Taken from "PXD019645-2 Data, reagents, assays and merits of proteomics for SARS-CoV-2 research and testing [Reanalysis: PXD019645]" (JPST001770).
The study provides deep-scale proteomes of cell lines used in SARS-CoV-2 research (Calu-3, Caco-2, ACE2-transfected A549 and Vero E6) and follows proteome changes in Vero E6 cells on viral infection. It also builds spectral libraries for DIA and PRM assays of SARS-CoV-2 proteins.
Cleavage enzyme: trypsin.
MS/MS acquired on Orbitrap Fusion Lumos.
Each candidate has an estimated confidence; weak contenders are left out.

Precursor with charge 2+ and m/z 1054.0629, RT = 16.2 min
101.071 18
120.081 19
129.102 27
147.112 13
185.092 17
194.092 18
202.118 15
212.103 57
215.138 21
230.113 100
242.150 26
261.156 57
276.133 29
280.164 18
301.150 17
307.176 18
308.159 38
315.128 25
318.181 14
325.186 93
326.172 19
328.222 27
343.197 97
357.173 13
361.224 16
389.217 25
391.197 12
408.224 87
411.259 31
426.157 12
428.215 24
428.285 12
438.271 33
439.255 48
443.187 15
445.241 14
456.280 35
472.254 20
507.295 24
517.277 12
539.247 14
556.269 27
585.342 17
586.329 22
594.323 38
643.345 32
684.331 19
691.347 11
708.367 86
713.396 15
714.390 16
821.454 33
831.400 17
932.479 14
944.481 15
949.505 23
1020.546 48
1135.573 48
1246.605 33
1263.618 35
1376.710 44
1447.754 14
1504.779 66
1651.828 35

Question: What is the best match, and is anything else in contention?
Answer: QTLLFGALQDAQINSVFNK - almost certain, 99%

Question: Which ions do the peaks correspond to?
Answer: y1 at 147.112, y2 at 261.156, y3 at 408.224, y4 at 507.295, y5 at 594.323, y6 at 708.367, y7 at 821.454, y8 at 949.505, y9 at 1020.546, y10 at 1135.573, y11 at 1263.618, y12 at 1376.710, y13 at 1447.754, y14 at 1504.779, y15 at 1651.828, b2 at 230.113, b3 at 343.197, b4 at 456.280, y1-H2O at 129.102, y3-NH3 at 391.197, y6-NH3 at 691.347, y8-NH3 at 932.479, y11-NH3 at 1246.605, b2-H2O at 212.103, b3-H2O at 325.186, b3-NH3 at 326.172, b4-H2O at 438.271, b4-NH3 at 439.255, b5-H2O at 585.342, b5-NH3 at 586.329, b6-NH3 at 643.345, b7-H2O at 713.396, b7-NH3 at 714.390, a1 at 101.071, a2 at 202.118, a4 at 428.285, internal TL at 215.138, internal LQ at 242.150, internal FGA at 276.133, internal NSV at 301.150, internal QDA at 315.128, internal LFG at 318.181, internal TLL at 328.222, internal LQD at 357.173, internal LFGA at 389.217, internal ALQD at 428.215, internal QDAQ at 443.187, imm F at 120.081